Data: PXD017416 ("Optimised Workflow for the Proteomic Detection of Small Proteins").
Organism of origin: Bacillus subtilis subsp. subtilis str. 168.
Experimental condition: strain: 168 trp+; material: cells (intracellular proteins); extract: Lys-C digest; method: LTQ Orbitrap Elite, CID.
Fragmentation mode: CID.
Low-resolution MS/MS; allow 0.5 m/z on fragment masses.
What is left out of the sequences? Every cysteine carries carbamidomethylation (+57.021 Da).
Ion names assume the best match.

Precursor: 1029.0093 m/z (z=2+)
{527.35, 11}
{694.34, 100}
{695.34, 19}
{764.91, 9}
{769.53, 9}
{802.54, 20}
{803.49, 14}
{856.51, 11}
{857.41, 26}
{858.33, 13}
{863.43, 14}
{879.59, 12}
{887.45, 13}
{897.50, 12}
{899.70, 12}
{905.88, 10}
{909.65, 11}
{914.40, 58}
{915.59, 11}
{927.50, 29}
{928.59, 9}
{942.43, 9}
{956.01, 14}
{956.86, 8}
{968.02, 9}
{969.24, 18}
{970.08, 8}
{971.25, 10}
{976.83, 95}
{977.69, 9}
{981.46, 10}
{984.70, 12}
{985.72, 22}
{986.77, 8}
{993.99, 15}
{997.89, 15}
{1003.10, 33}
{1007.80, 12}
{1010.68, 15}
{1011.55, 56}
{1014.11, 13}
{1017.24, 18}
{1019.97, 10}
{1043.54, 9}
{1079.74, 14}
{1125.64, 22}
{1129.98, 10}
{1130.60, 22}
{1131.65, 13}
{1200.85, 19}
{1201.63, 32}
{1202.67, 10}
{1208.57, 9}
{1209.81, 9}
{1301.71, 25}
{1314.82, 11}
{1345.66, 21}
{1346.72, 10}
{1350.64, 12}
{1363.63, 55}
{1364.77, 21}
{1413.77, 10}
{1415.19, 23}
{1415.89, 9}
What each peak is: y6 (694.34); y7 +Y (857.41); y8 +G (914.40); y9 +E (1043.54); y10 +S (1130.60); y11 +A (1201.63); y13 +VL (1413.77); b9 (856.51); b10 +A (927.50); b14 (1363.63); b12-H2O (1125.64); b14-H2O (1345.66); precursor-H2O^2 (1019.97); y6+i (695.34); y7+i (858.33); y8+i (915.59); b10+i (928.59); y10+i (1131.65); y11+i (1202.67); b14-H2O+i (1346.72); b14+i (1364.77)
Candidates, best first:
  DTAAVSVVLASEGYPESYAK | 90%
Mods: none; Chemical formula: C91H141N21O33; Mass error: +1.9 ppm; Explained intensity: 42%; Backbone bonds with an ion: 7 of 19; From protein: Phosphoribosylamine--glycine ligase (purD, P12039); Protein positions: 323-342; Measured neutral mass: 2056.004 Da; Stretches of unproven order: D1-V7, V8-L9, P15-K20